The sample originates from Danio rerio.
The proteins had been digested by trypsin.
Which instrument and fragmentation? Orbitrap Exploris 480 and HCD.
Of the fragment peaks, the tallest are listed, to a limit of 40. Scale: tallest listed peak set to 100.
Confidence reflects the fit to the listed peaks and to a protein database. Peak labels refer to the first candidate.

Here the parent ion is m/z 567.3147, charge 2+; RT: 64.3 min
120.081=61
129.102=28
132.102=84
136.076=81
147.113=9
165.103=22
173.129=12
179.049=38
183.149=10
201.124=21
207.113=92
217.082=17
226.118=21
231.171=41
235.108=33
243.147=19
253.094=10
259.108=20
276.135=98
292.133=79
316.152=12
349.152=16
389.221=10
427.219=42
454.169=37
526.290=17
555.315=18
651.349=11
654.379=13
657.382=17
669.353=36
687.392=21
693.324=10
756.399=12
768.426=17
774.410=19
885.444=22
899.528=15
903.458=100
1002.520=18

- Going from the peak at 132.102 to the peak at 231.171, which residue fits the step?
  The residue mass of valine (V) is 99.068, which matches the gap of 99.069.

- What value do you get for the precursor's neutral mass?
  In daltons, 1132.615, from (m/z − 1.00728) × 2.

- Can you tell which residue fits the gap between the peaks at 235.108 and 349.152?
  The gap equals 114.044 and corresponds to asparagine (N), which has a residue mass of 114.043.

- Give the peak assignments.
  132.102: y1 +L; 231.171: y2 +V; 657.382: y6; 899.528: y8 +NK; 235.108: b2 +AY; 349.152: b3 +N; 687.392: b6 +KPI; 774.410: b7 +S; 903.458: b8 +E; 1002.520: b9 +V; 756.399: b7-H2O; 885.444: b8-H2O; 207.113: a2; 173.129: internal-IS-CO; 201.124: internal-IS; 217.082: internal-SE; 243.147: internal-NK; 316.152: internal-SEV; 427.219: internal-PISE; 526.290: internal-PISEV; 136.076: Y immonium

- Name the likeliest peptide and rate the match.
    AYNKPISEVL	99%